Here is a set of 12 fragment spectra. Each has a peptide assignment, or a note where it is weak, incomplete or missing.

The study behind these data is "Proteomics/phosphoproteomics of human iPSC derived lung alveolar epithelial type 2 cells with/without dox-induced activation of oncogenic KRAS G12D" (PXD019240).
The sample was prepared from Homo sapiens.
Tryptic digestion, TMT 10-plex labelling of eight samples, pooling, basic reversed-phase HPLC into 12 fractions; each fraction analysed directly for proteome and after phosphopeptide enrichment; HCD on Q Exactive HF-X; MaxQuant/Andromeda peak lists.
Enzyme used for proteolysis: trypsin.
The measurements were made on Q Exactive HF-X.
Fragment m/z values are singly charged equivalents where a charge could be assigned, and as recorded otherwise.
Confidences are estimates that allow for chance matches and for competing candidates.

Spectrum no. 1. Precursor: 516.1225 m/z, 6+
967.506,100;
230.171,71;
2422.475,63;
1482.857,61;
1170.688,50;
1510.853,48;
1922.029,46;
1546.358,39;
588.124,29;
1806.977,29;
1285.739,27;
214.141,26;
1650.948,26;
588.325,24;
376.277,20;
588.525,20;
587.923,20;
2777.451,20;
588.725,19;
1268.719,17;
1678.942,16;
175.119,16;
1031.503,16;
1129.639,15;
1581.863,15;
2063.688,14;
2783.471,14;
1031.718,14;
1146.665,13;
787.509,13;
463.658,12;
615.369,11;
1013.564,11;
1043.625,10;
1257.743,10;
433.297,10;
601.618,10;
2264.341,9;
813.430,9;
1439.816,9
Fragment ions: cleaved tag = 230.171; y1 = 376.277; b3 = 787.509; b9 = 1129.639; y6 = 1170.688; a10 = 1257.743; b10-NH3 = 1268.719; b10 = 1285.739; b12 = 1439.816; a13 = 1482.857; b13 = 1510.853; precursor^2 = 1546.358; y11 = 1581.863; a15 = 1650.948; b15 = 1678.942; b18 = 1922.029
Shortlist:
1) [TMT6plex]-K[TMT6plex]AEGGGGGGRPGAPAAGDGK[TMT6plex]TEQK[TMT6plex] with a sodium ion in place of a proton (+21.982 Da) (unlocalised) (about even, 40%)
2) something else (about even, 60%)

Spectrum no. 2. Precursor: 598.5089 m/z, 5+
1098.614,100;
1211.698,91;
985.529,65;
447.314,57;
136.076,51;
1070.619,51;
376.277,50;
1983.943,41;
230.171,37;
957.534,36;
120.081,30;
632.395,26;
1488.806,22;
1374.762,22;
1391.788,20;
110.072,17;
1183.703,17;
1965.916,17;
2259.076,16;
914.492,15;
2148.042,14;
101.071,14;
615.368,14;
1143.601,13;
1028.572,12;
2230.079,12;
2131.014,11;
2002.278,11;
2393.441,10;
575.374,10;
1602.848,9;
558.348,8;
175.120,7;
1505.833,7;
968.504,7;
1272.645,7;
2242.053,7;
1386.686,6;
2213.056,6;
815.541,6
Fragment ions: immonium Q = 101.071; immonium F = 120.081; immonium Y = 136.076; cleaved tag = 230.171; y1 = 376.277; y2 = 447.314; y3-NH3 = 558.348; y3 = 575.374; y4-NH3 = 615.368; y4 = 632.395; b6 = 914.492; a7 = 957.534; b7-NH3 = 968.504; b7 = 985.529; a8 = 1070.619; b8 = 1098.614; y8 = 1143.601; a9 = 1183.703; b9 = 1211.698; y9 = 1272.645; b10 = 1374.762; y10 = 1386.686; b11 = 1488.806; b12 = 1602.848; b15-NH3 = 1965.916
Shortlist:
1) [TMT6plex]-TSRPENAIIYNNNEDFQVGQAK[TMT6plex] with a sodium ion in place of a proton (+21.982 Da) (unlocalised) (highly likely, 90%)
Source protein: Transketolase (TKT, P29401)

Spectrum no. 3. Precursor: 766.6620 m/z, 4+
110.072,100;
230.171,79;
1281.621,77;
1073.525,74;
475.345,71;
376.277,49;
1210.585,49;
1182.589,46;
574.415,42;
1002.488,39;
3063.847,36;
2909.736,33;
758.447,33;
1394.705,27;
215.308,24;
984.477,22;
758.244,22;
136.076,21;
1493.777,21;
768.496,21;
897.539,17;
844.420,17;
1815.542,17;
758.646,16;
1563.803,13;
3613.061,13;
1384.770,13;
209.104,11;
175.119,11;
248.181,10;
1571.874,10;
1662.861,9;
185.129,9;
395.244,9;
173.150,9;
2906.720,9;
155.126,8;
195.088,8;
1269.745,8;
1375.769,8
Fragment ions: immonium H = 110.072; AI internal = 185.129; GH internal = 195.088; AH internal = 209.104; cleaved tag = 230.171; y1 = 376.277; y2 = 475.345; y3 = 574.415; y5 = 768.496; b5 = 844.420; y6 = 897.539; b7-H2O = 984.477; b7 = 1002.488; b8 = 1073.525; a9 = 1182.589; b9 = 1210.585; y10 = 1269.745; b10 = 1281.621; y11 = 1384.770; b11 = 1394.705; b12 = 1493.777; b14-NH3 = 1662.861
Shortlist:
1) [TMT6plex]-FNSHESAAHAIVSVN[Deamidated]GTTIEGHVVK[TMT6plex] (highly likely, 90%)
Share of listed intensity explained: 73%; Source protein: Cytotoxic granule associated RNA binding protein TIA1 (TIA1, P31483); Residues the ladder does not order: F1-E5, S6-A7, S13-V14, G16-I19, G21-H22

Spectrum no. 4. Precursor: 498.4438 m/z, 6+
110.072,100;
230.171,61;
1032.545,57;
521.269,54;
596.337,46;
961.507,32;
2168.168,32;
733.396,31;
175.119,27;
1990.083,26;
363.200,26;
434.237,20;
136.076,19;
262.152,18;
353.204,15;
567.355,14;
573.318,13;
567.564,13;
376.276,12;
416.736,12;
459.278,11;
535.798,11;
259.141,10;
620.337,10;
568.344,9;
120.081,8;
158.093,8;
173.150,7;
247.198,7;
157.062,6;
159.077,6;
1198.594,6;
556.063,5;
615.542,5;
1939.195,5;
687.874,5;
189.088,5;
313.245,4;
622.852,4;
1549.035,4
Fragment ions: immonium H = 110.072; y1-NH3 = 158.093; SA internal = 159.077; y1 = 175.119; ST internal = 189.088; cleaved tag = 230.171; y2-NH3 = 259.141; y3 = 363.200; b5^2 = 416.736; y4 = 434.237; b2 = 459.278; y5 = 521.269; a3 = 568.344; b8^2 = 573.318; b3 = 596.337; y6 = 620.337; b9^2 = 622.852; b4 = 733.396; b6 = 961.507; b7 = 1032.545; b15 = 2168.168
Shortlist:
1) [TMT6plex]-TQHHVEALVEHQN[Deamidated]GK[TMT6plex]VVVSASTR (highly likely, 85%)
2) [TMT6plex]-TQHHVEALVEHQ[Deamidated]NGK[TMT6plex]VVVSASTR (less likely, 5%)
Share of listed intensity explained: 75%; Source protein: Large ribosomal subunit protein uL18m (MRPL18, Q9H0U6); Residues the ladder does not order: T1-Q2, E10-K15, S21-T22

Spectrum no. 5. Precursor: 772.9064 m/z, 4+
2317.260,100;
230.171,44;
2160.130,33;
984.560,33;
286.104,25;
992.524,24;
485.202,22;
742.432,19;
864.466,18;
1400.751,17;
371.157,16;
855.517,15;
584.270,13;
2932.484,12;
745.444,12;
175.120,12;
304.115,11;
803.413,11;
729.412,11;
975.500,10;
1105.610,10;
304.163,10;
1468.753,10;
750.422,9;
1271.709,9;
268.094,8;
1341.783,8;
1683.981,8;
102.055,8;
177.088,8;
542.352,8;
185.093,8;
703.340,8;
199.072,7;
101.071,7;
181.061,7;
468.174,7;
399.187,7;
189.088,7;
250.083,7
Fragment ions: immonium Q = 101.071; a1 = 102.055; y2 = 177.088; a2 = 189.088; b2-H2O = 199.072; cleaved tag = 230.171; b3-H2O = 286.104; b3 = 304.115; EPSG internal = 371.157; b4-H2O = 399.187; PSGEN internal = 485.202; PSK[TMT6plex] internal = 542.352; PSGENV internal = 584.270; QNK[TMT6plex]E internal = 729.412; PSK[TMT6plex]EA internal = 742.432; y5 = 750.422; PSK[TMT6plex]EAL internal = 855.517; y6 = 864.466; y7-NH3 = 975.500; y7 = 992.524; y8 = 1105.610; b10 = 1271.709; b11 = 1400.751
Shortlist:
1) ESSLPSK[TMT6plex]EALEPSGENVIQNK[TMT6plex]ESTG (highly likely, 90%)
Share of listed intensity explained: 53%; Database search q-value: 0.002; Source protein: Erlin-1 (ERLIN1, O75477); Residues the ladder does not order: E1-S3, L4-L10, P12-V17, K21-S23, T24-G25

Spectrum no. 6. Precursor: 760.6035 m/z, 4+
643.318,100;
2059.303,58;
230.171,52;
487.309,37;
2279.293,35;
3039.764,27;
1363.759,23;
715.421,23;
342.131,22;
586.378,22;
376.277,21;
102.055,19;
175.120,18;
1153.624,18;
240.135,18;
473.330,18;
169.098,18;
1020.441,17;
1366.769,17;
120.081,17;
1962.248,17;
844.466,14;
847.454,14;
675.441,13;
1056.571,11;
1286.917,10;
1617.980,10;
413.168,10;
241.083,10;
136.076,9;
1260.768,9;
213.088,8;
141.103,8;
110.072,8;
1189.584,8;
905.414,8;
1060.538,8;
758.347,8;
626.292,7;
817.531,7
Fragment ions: immonium E = 102.055; immonium F = 120.081; y1 = 175.120; cleaved tag = 230.171; b2 = 487.309; b3 = 586.378; y5-NH3 = 626.292; y5 = 643.318; b4 = 715.421; y6 = 758.347; b5 = 844.466; y7 = 905.414; y8 = 1020.441; b7 = 1060.538; b8 = 1189.584
Shortlist:
1) K[TMT6plex]EVEETDEM[Oxidation]DQVELVDFDPNQER (almost certain, 98%)
Share of listed intensity explained: 46%; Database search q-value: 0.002; Source protein: DnaJ homolog subfamily A member 1 (DNAJA1, P31689); Residues the ladder does not order: K1-E2, T6-D7, M9-V15, P19-E22

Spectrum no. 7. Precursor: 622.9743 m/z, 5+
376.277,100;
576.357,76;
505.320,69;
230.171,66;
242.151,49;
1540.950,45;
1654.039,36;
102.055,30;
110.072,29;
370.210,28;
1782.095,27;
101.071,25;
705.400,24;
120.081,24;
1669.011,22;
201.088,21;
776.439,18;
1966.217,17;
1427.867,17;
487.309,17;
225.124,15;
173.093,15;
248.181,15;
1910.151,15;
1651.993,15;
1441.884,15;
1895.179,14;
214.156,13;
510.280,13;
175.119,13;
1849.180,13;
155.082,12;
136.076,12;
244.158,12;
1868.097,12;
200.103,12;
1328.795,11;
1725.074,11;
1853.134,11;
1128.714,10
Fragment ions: immonium Q = 101.071; immonium E = 102.055; AE-CO internal = 173.093; AQ internal = 200.103; AE internal = 201.088; a2 = 214.156; b2-NH3 = 225.124; cleaved tag = 230.171; b2 = 242.151; y2-H2O^2 = 244.158; b3 = 370.210; y1 = 376.277; y2-H2O = 487.309; y2 = 505.320; y3 = 576.357; y4 = 705.400; y5 = 776.439; b13 = 1910.151
Shortlist:
1) IQQIAEGEK[TMT6plex]VK[TMT6plex]QVLLAQAEAEK[TMT6plex] (highly likely, 90%)
Share of listed intensity explained: 61%; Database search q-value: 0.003; Source protein: Flotillin-2 (FLOT2, Q14254); Residues the ladder does not order: I1-Q2, I4-V13, L14-Q17

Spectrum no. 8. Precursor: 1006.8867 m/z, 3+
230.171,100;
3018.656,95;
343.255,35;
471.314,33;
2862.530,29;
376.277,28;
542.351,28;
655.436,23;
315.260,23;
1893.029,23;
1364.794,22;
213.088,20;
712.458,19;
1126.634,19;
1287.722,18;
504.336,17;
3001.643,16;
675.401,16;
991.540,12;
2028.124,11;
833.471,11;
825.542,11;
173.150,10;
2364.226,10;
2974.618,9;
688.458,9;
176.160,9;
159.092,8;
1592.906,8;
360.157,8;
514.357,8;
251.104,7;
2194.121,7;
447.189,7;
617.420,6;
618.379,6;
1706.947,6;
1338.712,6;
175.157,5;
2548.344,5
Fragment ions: none
Shortlist: no reliable match

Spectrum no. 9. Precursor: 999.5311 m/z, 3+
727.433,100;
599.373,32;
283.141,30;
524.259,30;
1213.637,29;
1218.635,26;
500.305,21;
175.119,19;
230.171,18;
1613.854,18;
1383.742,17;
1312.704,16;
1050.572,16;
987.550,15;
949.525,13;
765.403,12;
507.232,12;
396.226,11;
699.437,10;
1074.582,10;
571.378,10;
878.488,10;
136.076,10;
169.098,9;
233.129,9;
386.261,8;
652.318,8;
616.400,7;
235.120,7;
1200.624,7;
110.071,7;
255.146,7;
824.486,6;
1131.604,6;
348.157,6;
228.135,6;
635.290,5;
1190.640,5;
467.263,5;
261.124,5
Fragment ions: immonium H = 110.071; immonium Y = 136.076; PA internal = 169.098; y1 = 175.119; VQ internal = 228.135; cleaved tag = 230.171; PY-CO internal = 233.129; PH internal = 235.120; PY internal = 261.124; PAN internal = 283.141; PYS internal = 348.157; b2 = 386.261; PANL internal = 396.226; PANLA internal = 467.263; b3 = 500.305; y4-NH3 = 507.232; y4 = 524.259; a4 = 571.378; b4 = 599.373; y5-NH3 = 635.290; y5 = 652.318; a5 = 699.437; b5 = 727.433; y6 = 765.403; b6 = 824.486; y7 = 878.488; y8 = 949.525; b7 = 987.550; y9 = 1050.572; b8 = 1074.582; b9 = 1131.604; a10 = 1190.640; b10-H2O = 1200.624; y10 = 1213.637; b10 = 1218.635; y11 = 1312.704; y12 = 1383.742; b14 = 1613.854
Shortlist:
1) [TMT6plex]-GVNVQPYSGSPANLAVYTALLQPHDR (almost certain, 99%)
Share of listed intensity explained: 98%; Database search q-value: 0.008; Source protein: Serine hydroxymethyltransferase, mitochondrial (SHMT2, P34897); Residues the ladder does not order: G1-V2, P11-L14, P23-D25

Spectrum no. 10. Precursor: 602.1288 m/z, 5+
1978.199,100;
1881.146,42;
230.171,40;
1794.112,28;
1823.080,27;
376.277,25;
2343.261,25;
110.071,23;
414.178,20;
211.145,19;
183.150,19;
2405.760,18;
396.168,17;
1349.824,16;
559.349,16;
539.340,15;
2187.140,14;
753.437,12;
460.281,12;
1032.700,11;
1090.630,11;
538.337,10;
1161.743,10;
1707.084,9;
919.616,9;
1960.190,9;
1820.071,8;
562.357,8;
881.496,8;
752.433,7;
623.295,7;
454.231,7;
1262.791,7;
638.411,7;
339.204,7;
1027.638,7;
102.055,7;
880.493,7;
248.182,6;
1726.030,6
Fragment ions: a1 = 102.055; immonium H = 110.071; cleaved tag = 230.171; y1 = 376.277; b3-H2O = 396.168; b3 = 414.178; y2 = 562.357; b5-H2O = 623.295; y3 = 919.616; y4 = 1032.700; y5 = 1161.743; y6 = 1262.791; y7 = 1349.824; y8 = 1707.084; y9 = 1794.112; y10 = 1881.146; y11-H2O = 1960.190; y11 = 1978.199
Shortlist:
1) EFHLNESGDPSSK[TMT6plex]STEIK[TMT6plex]WK[TMT6plex] (almost certain, 99%)
Share of listed intensity explained: 59%; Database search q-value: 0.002; Source protein: Protein SET (SET, Q01105); Residues the ladder does not order: E1-H3, L4-D9

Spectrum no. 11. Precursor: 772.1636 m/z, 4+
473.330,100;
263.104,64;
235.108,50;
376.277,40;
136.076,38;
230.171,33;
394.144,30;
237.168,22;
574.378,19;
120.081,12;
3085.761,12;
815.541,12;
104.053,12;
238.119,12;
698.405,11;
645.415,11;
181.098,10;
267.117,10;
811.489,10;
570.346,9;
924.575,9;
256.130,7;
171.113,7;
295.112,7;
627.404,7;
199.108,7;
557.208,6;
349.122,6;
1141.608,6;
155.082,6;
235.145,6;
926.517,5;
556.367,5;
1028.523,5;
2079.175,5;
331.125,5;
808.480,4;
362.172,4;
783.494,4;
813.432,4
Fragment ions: immonium M = 104.053; immonium F = 120.081; immonium Y = 136.076; GP internal = 155.082; LG internal = 171.113; PT-H2O internal = 181.098; PT internal = 199.108; cleaved tag = 230.171; a2 = 235.108; y2^2 = 237.168; GPT-H2O internal = 238.119; GPT internal = 256.130; b2 = 263.104; MY-CO internal = 267.117; MY internal = 295.112; SQD internal = 331.125; PTY internal = 362.172; y1 = 376.277; b3 = 394.144; y2 = 473.330; y3-H2O = 556.367; b4 = 557.208; DPK[TMT6plex] internal = 570.346; y3 = 574.378; y4-H2O = 627.404; y4 = 645.415; QDPK[TMT6plex] internal = 698.405; y5 = 808.480; PK[TMT6plex]DQL internal = 811.489; PK[TMT6plex]DQLL internal = 924.575
Shortlist:
1) DFMYVSQDPK[TMT6plex]DQLLLGPTYATPK[TMT6plex] (highly likely, 90%)
Share of listed intensity explained: 90%; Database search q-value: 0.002; Source protein: Trifunctional enzyme subunit beta, mitochondrial (HADHB, P55084); Residues the ladder does not order: D1-F2, V5-T18

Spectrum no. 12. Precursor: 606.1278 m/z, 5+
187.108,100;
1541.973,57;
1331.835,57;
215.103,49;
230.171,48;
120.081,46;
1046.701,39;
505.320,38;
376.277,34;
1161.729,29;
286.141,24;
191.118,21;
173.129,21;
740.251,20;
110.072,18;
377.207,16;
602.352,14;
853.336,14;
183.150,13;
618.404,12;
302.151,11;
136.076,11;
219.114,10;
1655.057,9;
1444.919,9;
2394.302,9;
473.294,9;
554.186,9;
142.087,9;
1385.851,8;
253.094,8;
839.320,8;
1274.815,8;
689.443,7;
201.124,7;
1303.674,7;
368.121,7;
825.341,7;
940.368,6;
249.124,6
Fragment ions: immonium H = 110.072; immonium F = 120.081; TV-CO internal = 173.129; a2 = 187.108; AF-CO internal = 191.118; TV internal = 201.124; b2 = 215.103; AF internal = 219.114; cleaved tag = 230.171; FT internal = 249.124; DH internal = 253.094; b3 = 286.141; DHD internal = 368.121; y1 = 376.277; DK[TMT6plex] internal = 473.294; y2 = 505.320; y3 = 618.404; y4 = 689.443; y5 = 1046.701; y6 = 1161.729; y7 = 1274.815; y8 = 1331.835; y9 = 1444.919; y10 = 1541.973; y11 = 1655.057; y18 = 2394.302
Shortlist:
1) DVAFTVGEGEDHDIPIGIDK[TMT6plex]ALEK[TMT6plex] (almost certain, 99%)
Share of listed intensity explained: 82%; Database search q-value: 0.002; Source protein: Peptidyl-prolyl cis-trans isomerase FKBP5 (FKBP5, Q13451); Residues the ladder does not order: D1-V2, F4-V6, G7-D13